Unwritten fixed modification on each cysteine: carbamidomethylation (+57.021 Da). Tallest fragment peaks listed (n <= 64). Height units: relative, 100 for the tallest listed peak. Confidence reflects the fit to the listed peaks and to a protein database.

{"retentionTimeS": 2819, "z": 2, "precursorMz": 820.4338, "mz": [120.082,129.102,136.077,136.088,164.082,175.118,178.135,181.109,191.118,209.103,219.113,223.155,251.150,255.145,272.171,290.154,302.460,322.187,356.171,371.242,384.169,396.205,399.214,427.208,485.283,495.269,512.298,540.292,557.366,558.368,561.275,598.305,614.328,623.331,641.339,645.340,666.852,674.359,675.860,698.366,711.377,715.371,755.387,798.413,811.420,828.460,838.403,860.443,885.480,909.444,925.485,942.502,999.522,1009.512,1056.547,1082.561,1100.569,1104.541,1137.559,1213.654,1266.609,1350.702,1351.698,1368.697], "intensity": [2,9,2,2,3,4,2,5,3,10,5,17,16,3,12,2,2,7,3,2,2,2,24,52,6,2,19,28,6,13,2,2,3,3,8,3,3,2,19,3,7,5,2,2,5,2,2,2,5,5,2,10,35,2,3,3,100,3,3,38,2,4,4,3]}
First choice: AFAHITGGGLTENVPR - confident
Monoisotopic mass: 1638.8478 Da
Precursor mass error: +3.2 ppm
Order not fixed by the main ion series: A1-F2
Assigned peaks: {"120.082": "F immonium", "175.118": "y1", "181.109": "int. AH-CO", "191.118": "a2", "209.103": "int. AH", "219.113": "b2", "223.155": "int. HI-CO", "251.150": "int. HI", "255.145": "y2-NH3", "272.171": "y2", "290.154": "b3", "322.187": "int. AHI", "356.171": "int. FAH", "371.242": "y3", "399.214": "a4", "427.208": "b4", "485.283": "y4", "512.298": "a5", "540.292": "b5", "614.328": "y5", "623.331": "b6-H2O", "641.339": "b6", "666.852": "y13-H2O++", "675.860": "y13++", "698.366": "b7", "711.377": "y14++", "715.371": "y6", "755.387": "b8", "811.420": "p-H2O++", "828.460": "y7", "885.480": "y8", "925.485": "b10", "942.502": "y9", "999.522": "y10", "1082.561": "y11-H2O", "1100.569": "y11", "1137.559": "b12-H2O", "1213.654": "y12", "1350.702": "y13", "1351.698": "y13 iso1", "1368.697": "b14"}

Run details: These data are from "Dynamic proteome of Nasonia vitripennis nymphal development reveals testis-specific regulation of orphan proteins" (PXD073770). Source organism: Nasonia vitripennis. Digestion: trypsin. Source instrument: Q Exactive HF.